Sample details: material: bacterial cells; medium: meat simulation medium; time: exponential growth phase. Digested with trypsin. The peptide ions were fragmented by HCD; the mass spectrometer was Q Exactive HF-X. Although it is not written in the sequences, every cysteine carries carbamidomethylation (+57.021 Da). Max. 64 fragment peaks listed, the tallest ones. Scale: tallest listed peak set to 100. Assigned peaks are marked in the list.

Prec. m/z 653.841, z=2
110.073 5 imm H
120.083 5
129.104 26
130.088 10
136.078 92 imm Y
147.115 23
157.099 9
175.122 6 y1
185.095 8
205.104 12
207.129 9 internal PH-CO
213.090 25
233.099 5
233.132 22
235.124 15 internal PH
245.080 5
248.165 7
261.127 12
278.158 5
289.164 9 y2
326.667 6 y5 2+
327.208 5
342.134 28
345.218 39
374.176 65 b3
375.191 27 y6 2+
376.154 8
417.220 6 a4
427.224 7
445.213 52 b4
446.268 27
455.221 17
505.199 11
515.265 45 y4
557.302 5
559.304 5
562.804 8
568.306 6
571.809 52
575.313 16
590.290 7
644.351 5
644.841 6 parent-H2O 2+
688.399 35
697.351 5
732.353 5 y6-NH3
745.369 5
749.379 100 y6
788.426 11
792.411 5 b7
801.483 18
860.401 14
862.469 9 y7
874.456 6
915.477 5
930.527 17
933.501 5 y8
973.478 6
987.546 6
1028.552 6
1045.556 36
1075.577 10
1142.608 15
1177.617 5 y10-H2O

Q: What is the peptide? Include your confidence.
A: [Gln->pyro-Glu]-QVYALPHPENR (prob. 95%)
Another precursor seems to contribute: YPDEILETPTK/2 at m/z 653.33, with y1 147.115, y2 248.165, b2 261.127, y3 345.218, b3 376.154, y4 446.268, b4 505.199, y5 575.313, y6 688.399, y7 801.483, y8 930.527, y9 1045.556, y10 1142.608